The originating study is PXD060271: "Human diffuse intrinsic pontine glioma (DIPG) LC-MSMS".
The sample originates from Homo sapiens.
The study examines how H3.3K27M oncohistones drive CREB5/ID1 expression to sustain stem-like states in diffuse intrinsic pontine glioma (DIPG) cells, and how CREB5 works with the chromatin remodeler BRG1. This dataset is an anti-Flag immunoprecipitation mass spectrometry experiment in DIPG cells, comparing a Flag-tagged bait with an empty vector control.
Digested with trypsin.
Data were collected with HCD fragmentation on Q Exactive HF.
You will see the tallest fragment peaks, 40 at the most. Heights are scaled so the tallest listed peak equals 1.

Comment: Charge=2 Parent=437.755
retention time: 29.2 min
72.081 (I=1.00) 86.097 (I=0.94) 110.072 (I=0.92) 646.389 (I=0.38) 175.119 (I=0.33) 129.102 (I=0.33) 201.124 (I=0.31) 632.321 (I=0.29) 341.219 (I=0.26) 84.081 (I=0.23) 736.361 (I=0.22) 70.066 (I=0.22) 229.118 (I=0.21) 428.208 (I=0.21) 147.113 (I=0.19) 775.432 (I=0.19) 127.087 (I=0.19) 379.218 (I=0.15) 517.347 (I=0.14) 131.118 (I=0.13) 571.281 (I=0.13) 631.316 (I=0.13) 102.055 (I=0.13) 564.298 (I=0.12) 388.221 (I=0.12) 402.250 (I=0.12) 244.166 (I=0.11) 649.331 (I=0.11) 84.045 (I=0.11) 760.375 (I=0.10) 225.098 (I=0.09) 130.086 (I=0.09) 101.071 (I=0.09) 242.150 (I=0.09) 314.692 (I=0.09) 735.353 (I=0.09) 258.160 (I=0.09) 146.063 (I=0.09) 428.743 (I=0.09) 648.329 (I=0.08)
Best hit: VEETLKR (95%)
Formula: C37H67N11O13
Calculated mass: 873.4920 Da
Cleavages seen: 4 of 6
Measured neutral mass: 873.495 Da
Fragment annotation: 175.12 is y(1); 517.35 is y(4); 646.39 is y(5); 775.43 is y(6); 388.22 is y(6)^2+; 229.12 is b(2); 314.69 is y(5)-18^2+; 379.22 is y(6)-18^2+; 201.12 is a(2); 72.08 is immonium V; 84.05 is immonium E-18; 84.08 is immonium K-17; 86.10 is immonium L/I; 102.06 is immonium E